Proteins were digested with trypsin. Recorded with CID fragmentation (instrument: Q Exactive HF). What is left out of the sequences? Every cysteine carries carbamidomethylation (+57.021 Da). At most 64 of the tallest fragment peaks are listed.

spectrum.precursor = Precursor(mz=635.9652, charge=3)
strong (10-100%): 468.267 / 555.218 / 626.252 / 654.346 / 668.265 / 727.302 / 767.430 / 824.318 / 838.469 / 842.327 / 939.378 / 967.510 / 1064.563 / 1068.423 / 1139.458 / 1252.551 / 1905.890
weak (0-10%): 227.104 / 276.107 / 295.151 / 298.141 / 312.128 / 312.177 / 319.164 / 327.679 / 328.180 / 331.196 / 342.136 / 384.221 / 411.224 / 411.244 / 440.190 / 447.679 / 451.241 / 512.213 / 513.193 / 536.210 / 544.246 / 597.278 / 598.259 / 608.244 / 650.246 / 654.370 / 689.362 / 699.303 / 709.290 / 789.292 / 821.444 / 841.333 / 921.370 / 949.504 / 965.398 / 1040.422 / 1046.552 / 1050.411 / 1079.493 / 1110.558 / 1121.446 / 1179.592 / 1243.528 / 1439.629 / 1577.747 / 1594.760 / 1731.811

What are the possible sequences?
SSHQDATDPEALWGVHR
Reliability: 0.99

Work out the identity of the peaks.
227.104 [int(PE)]; 295.151 [y(2)-NH3]; 298.141 [int(PEA)]; 312.128 [b(3)]; 312.177 [y(2)]; 319.164 [y(5)-NH3^2]; 327.679 [y(5)^2]; 384.221 [y(6)^2]; 411.224 [y(7)-NH3^2]; 411.244 [y(3)]; 440.190 [b(4)]; 451.241 [y(4)-NH3]; 468.267 [y(4)]; 555.218 [b(5)]; 598.259 [a(6)]; 608.244 [b(6)-H2O]; 626.252 [b(6)]; 654.346 [y(5)]; 699.303 [a(7)]; 709.290 [b(7)-H2O]; 727.302 [b(7)]; 767.430 [y(6)]; 821.444 [y(7)-NH3]; 824.318 [b(8)-H2O]; 838.469 [y(7)]; 842.327 [b(8)]; 921.370 [b(9)-H2O]; 939.378 [b(9)]; 949.504 [y(8)-H2O]; 967.510 [y(8)]; 1040.422 [a(10)]; 1046.552 [y(9)-H2O]; 1050.411 [b(10)-H2O]; 1064.563 [y(9)]; 1068.423 [b(10)]; 1121.446 [b(11)-H2O]; 1139.458 [b(11)]; 1179.592 [y(10)]; 1252.551 [b(12)]; 1577.747 [y(14)-NH3]; 1594.760 [y(14)]; 1731.811 [y(15)]; 1905.890 [parent]

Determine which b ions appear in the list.
b3, b4, b5, b6, b7, b8, b9, b10, b11 and b12.

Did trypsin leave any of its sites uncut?
The peptide contains none.

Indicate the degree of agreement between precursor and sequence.
Calculation gives m/z 635.9661, hence an error of -1.5 ppm.

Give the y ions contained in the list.
y2, y3, y4, y5, y6, y7, y8, y9, y10, y14 and y15.